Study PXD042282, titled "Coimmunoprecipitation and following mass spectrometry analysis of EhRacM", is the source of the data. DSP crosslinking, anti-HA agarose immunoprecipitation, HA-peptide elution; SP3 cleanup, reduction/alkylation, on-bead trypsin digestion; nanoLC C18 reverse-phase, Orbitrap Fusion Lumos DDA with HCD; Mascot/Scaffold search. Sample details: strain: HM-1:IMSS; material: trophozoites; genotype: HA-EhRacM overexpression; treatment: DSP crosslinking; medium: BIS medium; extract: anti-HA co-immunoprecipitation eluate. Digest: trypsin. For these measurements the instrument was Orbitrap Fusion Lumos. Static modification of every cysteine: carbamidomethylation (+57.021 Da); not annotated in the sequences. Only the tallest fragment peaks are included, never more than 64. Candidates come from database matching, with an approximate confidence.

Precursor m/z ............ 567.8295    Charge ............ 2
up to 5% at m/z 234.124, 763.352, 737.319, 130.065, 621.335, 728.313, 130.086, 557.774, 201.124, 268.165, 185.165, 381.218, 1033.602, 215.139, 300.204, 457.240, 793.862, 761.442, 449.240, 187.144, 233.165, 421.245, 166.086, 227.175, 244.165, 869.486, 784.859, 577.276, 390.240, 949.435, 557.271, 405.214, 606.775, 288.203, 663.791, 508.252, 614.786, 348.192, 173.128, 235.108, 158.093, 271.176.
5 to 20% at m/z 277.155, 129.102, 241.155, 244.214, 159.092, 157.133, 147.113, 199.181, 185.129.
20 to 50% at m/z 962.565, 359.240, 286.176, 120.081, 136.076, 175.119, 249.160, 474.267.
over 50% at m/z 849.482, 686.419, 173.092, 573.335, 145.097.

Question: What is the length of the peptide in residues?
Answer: The peptide has 10 residues.

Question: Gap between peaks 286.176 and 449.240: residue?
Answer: Difference 163.064, in line with tyrosine (Y) (residue mass 163.063).

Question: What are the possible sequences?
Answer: {"TALYLVDALR": "99%"}

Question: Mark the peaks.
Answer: 849.482 (y7), 686.419 (y6), 173.092 (b2), 573.335 (y5), 145.097 (a2), 962.565 (y8), 359.240 (y3), 286.176 (b3), 136.076 (imm. Y), 175.119 (y1), 249.160 (internal LY-CO), 474.267 (y4), 277.155 (internal LY), 157.133 (internal AL-CO), 185.129 (internal AL), 268.165 (b3-H2O), 1033.602 (y9), 457.240 (y4-NH3), 449.240 (b4), 421.245 (a4), 390.240 (internal LYL), 288.203 (y2), 348.192 (internal ALY), 158.093 (y1-NH3), 271.176 (y2-NH3)

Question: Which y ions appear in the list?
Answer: y1, y2, y3, y4, y5, y6, y7, y8 and y9.